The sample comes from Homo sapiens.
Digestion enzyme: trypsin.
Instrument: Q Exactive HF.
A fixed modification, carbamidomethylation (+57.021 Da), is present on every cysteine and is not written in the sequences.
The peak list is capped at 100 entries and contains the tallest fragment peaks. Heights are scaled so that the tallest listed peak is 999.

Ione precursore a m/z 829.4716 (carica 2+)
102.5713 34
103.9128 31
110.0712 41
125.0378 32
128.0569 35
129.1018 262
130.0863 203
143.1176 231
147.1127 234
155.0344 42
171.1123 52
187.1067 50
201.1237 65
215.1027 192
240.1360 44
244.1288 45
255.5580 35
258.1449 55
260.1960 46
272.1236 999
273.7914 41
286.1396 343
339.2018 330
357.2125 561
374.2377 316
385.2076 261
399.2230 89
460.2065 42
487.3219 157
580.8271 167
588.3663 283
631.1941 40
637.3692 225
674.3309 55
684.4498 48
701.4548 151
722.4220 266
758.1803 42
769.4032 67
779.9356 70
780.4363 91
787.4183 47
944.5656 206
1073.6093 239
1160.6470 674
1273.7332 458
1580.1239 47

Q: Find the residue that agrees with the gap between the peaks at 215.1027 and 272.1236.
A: They sit 57.0209 apart, and that matches glycine (G) (residue mass 57.0215).

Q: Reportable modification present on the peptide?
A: No, nothing to report.

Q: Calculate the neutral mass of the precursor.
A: Neutral mass: 1656.929 Da; formula: (m/z − 1.00728) × 2.

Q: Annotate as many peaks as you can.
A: y1+ (147.11), y2+ (260.20), y4+ (374.24), y5+ (487.32), y6+ (588.37), y7+ (701.45), y9+ (944.57), y10+ (1073.61), y11+ (1160.65), y11++ (580.83), y12+ (1273.73), y12++ (637.37), y14++ (722.42), y15++ (779.94), b2+ (215.10), b3+ (272.12), b4+ (385.21), y1-H2O+ (129.10), y1-NH3+ (130.09), y4-NH3+ (357.21), a2+ (187.11), a3+ (244.13), internal-GI-CO (143.12), internal-GI (171.11), internal-LS (201.12), internal-DGI (286.14), internal-DGIL (399.22), y15++ 13C (780.44)

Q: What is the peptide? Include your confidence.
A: VDGILSEDKLTIGGIK [confident, 99%]

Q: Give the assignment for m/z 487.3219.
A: The peak at m/z 487.3219 is y5+: the last 5 residues (IGGIK), charge 1+.